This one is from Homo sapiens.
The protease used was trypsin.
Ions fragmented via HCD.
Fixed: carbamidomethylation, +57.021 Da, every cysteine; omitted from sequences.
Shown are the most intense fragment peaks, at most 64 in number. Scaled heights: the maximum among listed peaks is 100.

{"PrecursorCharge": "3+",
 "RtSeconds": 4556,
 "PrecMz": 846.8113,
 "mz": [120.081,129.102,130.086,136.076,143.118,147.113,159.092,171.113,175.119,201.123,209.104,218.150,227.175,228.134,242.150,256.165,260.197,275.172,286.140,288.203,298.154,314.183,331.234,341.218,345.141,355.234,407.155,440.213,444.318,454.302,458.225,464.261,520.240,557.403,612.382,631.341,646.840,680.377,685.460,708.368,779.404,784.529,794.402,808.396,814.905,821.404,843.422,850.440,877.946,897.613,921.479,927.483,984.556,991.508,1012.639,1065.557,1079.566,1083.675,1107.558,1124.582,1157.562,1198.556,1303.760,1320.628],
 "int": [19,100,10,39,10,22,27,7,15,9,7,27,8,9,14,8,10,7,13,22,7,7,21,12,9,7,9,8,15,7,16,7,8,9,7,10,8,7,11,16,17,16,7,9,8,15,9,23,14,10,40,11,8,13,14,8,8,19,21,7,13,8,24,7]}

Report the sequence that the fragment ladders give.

Precursor m/z 846.8113, charge 3+, neutral mass 2537.412 Da.

Reading the y ions from the C-terminus, with water plus a proton (19.018) as the start:
y1 147.113: +128.095 = K
y2 218.150: +71.037 = A
y3 331.234: +113.084 = L/I
y4 444.318: +113.084 = L/I
y5 557.403: +113.085 = L/I
y6 685.460: +128.057 = Q
y7 784.529: +99.069 = V
y8 897.613: +113.084 = L/I
y9 1012.639: +115.026 = D
y10 1083.675: +71.036 = A
y12 1303.760: +220.085 = a mass that would fit G + Y
From the final y ion to the full peptide (MH+): 1234.66 = a gap of unknown composition

b ions read from the N-terminal end; the starting point is a proton (1.007):
b2 171.113: +170.106 = a mass that would fit A + V, or G + L/I
b3 286.140: +115.027 = D
b5 458.225: +172.085 = a mass that would fit A + T
b7 708.368: +250.143 = a mass that would fit H + L/I
b8 779.404: +71.036 = A
b9 850.440: +71.036 = A
b10 921.479: +71.039 = A
b11 1107.558: +186.079 = W

From b 1107.558, y 1303.760 and the neutral mass: 128.11 = K

Result: {170.106}D{172.085}{250.143}AAAWK{220.085}ADLVQLLLAK, incomplete where a mass is shown. Leu and Ile weigh the same, so both are written L.

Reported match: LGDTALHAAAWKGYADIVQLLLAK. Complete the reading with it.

LG accounts for the 170.106 gap (calc. 170.106).
TA accounts for the 172.085 gap (calc. 172.085).
LH accounts for the 250.143 gap (calc. 250.143).
GY accounts for the 220.085 gap (calc. 220.085).
The peptide's calculated mass is 2537.401 Da.

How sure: 99%
Explained peaks:
* 147.113 = y1
* 218.150 = y2
* 331.234 = y3
* 444.318 = y4
* 557.403 = y5
* 685.460 = y6
* 784.529 = y7
* 897.613 = y8
* 1012.639 = y9
* 1083.675 = y10
* 1303.760 = y12
* 984.556 = y18++
* 171.113 = b2
* 286.140 = b3
* 458.225 = b5
* 708.368 = b7
* 779.404 = b8
* 850.440 = b9
* 921.479 = b10
* 1107.558 = b11
* 646.840 = b13++
* 821.404 = b16++
* 877.946 = b17++
* 927.483 = b18++
* 991.508 = b19++
* 129.102 = y1-H2O
* 130.086 = y1-NH3
* 201.123 = y2-NH3
* 440.213 = b5-H2O
* 143.118 = a2
* 680.377 = a7
* 1079.566 = a11
* 209.104 = internal HA
* 227.175 = internal LL
* 228.134 = internal VQ
* 242.150 = internal QL
* 341.218 = internal IVQ
* 345.141 = internal GDTA
* 355.234 = internal QLL
* 407.155 = internal GYAD
* 454.302 = internal IVQL
* 136.076 = Y immonium
* 159.092 = W immonium